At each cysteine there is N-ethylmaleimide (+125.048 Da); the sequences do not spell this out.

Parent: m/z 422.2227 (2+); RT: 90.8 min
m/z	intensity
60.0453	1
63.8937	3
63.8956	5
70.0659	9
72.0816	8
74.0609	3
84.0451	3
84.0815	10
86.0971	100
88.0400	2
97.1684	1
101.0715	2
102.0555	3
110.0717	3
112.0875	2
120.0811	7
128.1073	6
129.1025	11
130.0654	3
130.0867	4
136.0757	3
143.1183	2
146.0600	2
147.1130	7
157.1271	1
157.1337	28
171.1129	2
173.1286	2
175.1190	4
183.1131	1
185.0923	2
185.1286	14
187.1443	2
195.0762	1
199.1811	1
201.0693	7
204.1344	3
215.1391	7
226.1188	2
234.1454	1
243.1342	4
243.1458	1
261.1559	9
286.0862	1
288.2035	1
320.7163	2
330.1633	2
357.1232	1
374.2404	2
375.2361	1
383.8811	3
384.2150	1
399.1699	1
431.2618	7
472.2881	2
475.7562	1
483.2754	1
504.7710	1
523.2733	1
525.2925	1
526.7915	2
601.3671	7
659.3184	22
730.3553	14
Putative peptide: LACGLGGK, 99%
Mods: only the fixed ones; Elemental formula: C36H62N10O11S; Theoretical neutral mass: 842.4320 Da; Explained intensity: 65%; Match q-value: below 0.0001; Protein match: FI07923p (Karybeta3, Q9VN44); Protein positions: 347-354; Taxon: Drosophila melanogaster; Observed mass: 842.431 Da
Peaks accounted for: 86.0971 (L/I immonium), 157.1337 (a2), 659.3184 (y6), 730.3553 (y7), 185.1286 (b2), 129.1025 (y1-18), 84.0815 (K-17 immonium), 261.1559 (y3), 431.2618 (y5), 147.1130 (y1), 130.0867 (y1-17), 204.1344 (y2), 330.1633 (y6(2+)), 374.2404 (y4), 171.1129 (internal-GL), 143.1183 (internal-GL-28), 286.0862 (internal-CG), 243.1458 (y3-18), 399.1699 (internal-CGL), 357.1232 (internal-ACG)

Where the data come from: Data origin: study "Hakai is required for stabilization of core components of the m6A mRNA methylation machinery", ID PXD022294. organism=Drosophila melanogaster. Experimental condition: strain: S2R+; material: cells; genotype: control knockdown (lacZ dsRNA). Digest: trypsin. Fragmentation: HCD; instrument: Q Exactive Plus.